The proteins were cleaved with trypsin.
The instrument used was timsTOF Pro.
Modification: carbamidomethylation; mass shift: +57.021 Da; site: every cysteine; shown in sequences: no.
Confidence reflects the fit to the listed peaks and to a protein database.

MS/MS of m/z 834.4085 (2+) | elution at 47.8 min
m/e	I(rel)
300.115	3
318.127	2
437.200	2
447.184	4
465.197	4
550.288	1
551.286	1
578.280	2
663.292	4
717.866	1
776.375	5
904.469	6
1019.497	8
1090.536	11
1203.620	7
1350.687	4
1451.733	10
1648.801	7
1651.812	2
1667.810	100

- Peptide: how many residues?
  Residues: 14.

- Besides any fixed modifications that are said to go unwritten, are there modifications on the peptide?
  Nope.

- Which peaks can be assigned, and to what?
  y5 = 663.29, y6 +L = 776.38, y7 +K = 904.47, y8 +D = 1019.50, y9 +A = 1090.54, y10 +I = 1203.62, y11 +F = 1350.69, y12 +T = 1451.73, b3 +TDT = 318.13, b4 +F = 465.20, b5 +I = 578.28, b3-H2O = 300.12, b4-H2O = 447.18, a4 = 437.20, a5 = 550.29, prec = 1667.81

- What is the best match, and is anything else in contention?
  * TDTFIADKLTEEER: 99%

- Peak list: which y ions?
  y5, y6, y7, y8, y9, y10, y11 and y12.

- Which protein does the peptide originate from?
  Inter-alpha-trypsin inhibitor heavy chain H3 (LOC122138862, A0A9R0A8N9, Cyprinus carpio), residues 628 to 641; the same sequence is also encoded elsewhere (other genes: 2).